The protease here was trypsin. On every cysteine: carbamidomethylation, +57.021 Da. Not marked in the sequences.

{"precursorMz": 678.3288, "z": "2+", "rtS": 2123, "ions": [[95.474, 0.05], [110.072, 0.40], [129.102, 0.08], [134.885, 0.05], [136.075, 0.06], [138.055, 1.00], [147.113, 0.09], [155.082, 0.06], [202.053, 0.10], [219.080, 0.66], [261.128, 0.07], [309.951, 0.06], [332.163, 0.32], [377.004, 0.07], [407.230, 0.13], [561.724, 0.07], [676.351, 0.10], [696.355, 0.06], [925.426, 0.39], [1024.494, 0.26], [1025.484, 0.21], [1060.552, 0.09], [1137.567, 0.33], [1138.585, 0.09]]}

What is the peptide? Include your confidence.
AM(+15.99)LVNDTTSPYK (firm)

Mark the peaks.
219.080 b2
925.426 y8
332.163 b3
1024.494 y9
407.230 y3
147.113 y1
129.102 y1-H2O
261.128 internal-M(+15.99)L
696.355 y6
136.075 imm Y
155.082 b2-CH4SO

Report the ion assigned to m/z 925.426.
It is y8 at m/z 925.426: the last 8 residues (NDTTSPYK), charge 1+.